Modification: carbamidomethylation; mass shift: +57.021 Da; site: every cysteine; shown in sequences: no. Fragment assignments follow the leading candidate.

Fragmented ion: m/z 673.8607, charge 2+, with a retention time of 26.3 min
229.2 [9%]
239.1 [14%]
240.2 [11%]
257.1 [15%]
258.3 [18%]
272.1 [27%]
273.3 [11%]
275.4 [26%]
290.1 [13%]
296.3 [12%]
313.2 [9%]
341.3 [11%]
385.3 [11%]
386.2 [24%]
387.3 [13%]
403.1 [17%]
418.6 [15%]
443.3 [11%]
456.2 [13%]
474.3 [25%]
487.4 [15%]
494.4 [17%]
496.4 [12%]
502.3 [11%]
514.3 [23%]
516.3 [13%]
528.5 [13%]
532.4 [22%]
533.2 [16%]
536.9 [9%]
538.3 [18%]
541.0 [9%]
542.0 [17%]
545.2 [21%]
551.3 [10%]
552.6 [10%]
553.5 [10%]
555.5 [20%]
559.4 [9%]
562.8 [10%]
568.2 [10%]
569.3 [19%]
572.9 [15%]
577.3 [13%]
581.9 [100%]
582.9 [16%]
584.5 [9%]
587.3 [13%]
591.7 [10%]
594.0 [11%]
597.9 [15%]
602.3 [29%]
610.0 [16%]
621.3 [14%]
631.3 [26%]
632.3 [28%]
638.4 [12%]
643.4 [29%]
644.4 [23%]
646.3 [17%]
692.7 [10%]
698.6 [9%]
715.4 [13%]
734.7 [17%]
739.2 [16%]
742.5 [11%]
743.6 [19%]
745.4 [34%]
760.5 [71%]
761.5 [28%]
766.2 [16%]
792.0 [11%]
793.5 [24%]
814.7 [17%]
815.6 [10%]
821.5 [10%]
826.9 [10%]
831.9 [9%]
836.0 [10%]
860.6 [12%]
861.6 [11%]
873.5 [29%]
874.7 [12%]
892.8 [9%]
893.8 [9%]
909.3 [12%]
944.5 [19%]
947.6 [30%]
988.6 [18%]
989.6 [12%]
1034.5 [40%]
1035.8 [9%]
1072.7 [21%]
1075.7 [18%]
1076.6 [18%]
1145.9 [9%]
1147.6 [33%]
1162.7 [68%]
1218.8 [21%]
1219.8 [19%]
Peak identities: none made
Proposed sequence: no reliable match

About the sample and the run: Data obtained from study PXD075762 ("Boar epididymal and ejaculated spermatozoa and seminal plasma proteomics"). The sample is from Sus scrofa domesticus. Conditions of this sample: strain: Pietrain; material: epididymal spermatozoa; health: mature fertile; fraction: gel band 14; extract: SDS extraction, SDS-PAGE in-gel tryptic digest. Protein digestion was performed with trypsin. Measured on LTQ Orbitrap Velos (CID). Expect fragment mass errors of up to 0.5 m/z.